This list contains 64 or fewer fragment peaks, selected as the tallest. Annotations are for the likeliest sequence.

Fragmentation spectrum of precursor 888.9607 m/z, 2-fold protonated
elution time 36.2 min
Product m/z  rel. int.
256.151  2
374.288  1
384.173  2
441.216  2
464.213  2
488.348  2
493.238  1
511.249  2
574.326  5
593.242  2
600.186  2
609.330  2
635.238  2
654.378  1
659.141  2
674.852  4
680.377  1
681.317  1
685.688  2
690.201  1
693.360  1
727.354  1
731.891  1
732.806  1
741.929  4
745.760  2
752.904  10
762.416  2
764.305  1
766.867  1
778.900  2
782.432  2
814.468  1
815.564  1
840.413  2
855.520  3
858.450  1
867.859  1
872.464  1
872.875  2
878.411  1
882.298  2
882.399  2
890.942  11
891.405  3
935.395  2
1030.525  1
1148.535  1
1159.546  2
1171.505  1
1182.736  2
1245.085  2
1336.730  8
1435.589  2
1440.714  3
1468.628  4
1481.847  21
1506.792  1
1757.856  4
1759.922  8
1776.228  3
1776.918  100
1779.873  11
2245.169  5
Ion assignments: 574.326 y(5)+, 855.520 y(8)+ +PAI, 1336.730 y(13)+, 752.904 y(15)++ +PA, 441.216 b(6)+
Best hit: AGGSPAPGPETPAISPSKR
Probability: 60%
Other contenders: none

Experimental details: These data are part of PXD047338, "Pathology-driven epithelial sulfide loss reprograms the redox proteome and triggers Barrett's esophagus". Organism(s): Homo sapiens. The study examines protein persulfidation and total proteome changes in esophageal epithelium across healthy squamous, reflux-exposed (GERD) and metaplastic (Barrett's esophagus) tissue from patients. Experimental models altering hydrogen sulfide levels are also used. Experimental condition: material: esophageal biopsy. The proteins underwent trypsin digestion. Data acquired on timsTOF Pro 2.